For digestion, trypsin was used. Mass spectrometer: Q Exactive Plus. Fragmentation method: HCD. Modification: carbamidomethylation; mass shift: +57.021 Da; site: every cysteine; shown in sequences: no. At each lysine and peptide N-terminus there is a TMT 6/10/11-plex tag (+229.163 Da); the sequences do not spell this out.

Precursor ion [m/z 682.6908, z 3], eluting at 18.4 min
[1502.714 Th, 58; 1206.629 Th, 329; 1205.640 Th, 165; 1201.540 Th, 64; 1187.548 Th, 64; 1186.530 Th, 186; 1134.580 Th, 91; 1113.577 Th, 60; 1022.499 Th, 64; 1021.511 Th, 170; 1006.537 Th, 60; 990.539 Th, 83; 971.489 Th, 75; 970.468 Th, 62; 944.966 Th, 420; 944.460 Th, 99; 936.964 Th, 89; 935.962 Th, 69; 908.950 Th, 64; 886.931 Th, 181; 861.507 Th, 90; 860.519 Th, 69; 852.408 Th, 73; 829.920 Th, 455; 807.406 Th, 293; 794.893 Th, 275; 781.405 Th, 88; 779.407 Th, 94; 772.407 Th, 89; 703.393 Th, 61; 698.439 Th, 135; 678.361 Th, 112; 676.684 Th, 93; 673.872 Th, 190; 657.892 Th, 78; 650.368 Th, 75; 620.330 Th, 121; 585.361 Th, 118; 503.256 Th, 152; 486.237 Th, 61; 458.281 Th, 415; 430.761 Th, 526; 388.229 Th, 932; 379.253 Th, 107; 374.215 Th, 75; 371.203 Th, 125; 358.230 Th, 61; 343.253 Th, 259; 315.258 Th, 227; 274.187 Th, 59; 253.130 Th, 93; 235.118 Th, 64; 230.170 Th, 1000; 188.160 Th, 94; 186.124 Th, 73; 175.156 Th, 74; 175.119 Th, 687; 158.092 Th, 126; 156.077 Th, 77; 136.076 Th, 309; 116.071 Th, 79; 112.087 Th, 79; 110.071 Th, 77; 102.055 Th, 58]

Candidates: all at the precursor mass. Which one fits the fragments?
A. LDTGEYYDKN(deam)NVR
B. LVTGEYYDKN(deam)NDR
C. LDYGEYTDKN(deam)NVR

Candidate C, LDYGEYTDKN(deam)NVR. Matched b and y ion counts: 14 for A, 3 for B and 17 for C.

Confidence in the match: 0.99
Peak labels: 102.055 [imm(E)], 112.087 [imm(R-NH3)], 136.076 [imm(Y)], 158.092 [y_1-NH3], 175.119 [y_1], 230.170 [intact tag], 274.187 [y_2], 315.258 [a_1], 343.253 [b_1], 371.203 [y_3-NH3], 388.229 [y_3], 430.761 [y_5++], 458.281 [b_2], 503.256 [y_4], 620.330 [y_8++], 650.368 [a_4], 676.684 [p-H2O+++], 678.361 [b_4], 772.407 [b_9++], 779.407 [a_5], 794.893 [y_11++], 807.406 [b_5], 829.920 [b_10++], 852.408 [y_12++], 860.519 [y_5], 886.931 [b_11++], 970.468 [b_6]